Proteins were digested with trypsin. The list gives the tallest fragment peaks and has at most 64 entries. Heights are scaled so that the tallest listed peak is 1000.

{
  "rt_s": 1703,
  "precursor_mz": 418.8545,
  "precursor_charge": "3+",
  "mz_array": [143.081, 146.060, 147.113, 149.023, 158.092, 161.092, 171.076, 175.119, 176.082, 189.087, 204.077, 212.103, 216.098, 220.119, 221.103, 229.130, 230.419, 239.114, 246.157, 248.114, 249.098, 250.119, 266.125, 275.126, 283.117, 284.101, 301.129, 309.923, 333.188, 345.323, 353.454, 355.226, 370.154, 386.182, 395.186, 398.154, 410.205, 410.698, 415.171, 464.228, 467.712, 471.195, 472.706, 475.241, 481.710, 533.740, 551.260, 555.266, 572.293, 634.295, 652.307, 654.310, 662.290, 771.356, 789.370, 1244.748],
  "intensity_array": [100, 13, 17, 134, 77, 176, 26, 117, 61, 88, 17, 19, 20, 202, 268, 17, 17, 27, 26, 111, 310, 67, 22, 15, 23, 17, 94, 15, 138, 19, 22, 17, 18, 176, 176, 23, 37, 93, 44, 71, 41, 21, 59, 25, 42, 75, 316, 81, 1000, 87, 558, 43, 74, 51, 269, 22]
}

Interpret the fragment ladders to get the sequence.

With m/z 418.8545 and charge 3+, the precursor has a neutral mass of 1253.542 Da.

y series read C-terminus first; origin at water plus a proton (19.018):
y1 175.119: +156.101 = R
y2 246.157: +71.038 = A
y3 333.188: +87.031 = S
y4 464.228: +131.040 = M
y5 551.260: +87.032 = S
y6 652.307: +101.047 = T
y7 789.370: +137.063 = H
Interval from the last y ion to the full peptide (MH+): 465.18 = residues not identified by this step

Together the steps give (465.18 Da)HTSMSAR, with each open stretch written as its mass.

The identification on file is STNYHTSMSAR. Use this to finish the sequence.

STNY accounts for the 465.18 gap (calc. 465.186).
The peptide's calculated mass is 1253.546 Da.

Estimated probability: 0.99
Annotation: 652.31 = y6 | 551.26 = y5 | 789.37 = y7 | 221.10 = internal HT-18 | 161.09 = a2 | 395.19 = y7^2 | 386.18 = y7-18^2 | 333.19 = y3 | 175.12 = y1 | 301.13 = internal YH | 189.09 = b2 | 634.30 = y6-18 | 158.09 = y1-17 | 533.74 = y9^2 | 464.23 = y4 | 771.36 = y7-18 | 415.17 = internal NYH | 467.71 = y8-18^2 | 239.11 = internal HT | 246.16 = y2 | 171.08 = b2-18 | 216.10 = internal TN | 229.13 = y2-17